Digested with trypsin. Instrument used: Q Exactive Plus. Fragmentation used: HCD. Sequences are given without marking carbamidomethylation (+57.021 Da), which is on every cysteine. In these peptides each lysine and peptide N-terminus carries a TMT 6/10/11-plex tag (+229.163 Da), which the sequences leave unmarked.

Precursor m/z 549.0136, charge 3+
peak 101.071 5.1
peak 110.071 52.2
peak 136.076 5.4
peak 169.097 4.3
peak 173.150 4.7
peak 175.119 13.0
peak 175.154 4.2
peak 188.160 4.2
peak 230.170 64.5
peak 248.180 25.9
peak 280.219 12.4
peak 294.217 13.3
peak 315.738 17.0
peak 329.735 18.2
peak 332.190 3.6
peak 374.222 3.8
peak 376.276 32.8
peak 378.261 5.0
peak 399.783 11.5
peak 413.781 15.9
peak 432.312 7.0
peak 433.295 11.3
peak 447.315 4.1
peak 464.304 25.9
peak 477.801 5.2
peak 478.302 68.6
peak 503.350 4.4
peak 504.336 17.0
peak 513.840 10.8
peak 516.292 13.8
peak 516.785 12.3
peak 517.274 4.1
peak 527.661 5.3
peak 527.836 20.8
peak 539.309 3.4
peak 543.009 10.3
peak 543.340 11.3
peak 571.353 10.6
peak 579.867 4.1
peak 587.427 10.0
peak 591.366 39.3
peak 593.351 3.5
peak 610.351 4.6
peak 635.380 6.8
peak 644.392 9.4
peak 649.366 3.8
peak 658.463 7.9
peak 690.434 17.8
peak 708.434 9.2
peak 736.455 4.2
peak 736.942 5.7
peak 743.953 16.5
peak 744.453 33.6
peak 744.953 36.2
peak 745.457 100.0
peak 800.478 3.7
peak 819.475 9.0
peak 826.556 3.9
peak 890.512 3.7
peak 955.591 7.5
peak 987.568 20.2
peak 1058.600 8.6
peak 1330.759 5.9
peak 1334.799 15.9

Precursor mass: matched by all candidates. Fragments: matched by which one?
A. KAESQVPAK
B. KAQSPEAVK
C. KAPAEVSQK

Final answer: C, KAPAEVSQK. Matched b and y ions per candidate: 9 for A, 8 for B and 20 for C.

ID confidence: high, 99%
Assigned peaks:
101.07 → Q immonium
230.17 → tag ion
294.22 → b1^2
329.74 → b2^2
376.28 → y1
378.26 → b3^2
413.78 → b4^2
478.30 → b5^2
504.34 → y2
527.84 → b6^2
543.01 → parent-H2O^3
543.34 → parent-NH3^3
571.35 → b7^2
587.43 → b1
591.37 → y3
635.38 → b8^2
658.46 → b2
690.43 → y4
819.48 → y5
826.56 → b4
890.51 → y6
955.59 → b5
987.57 → y7
1058.60 → y8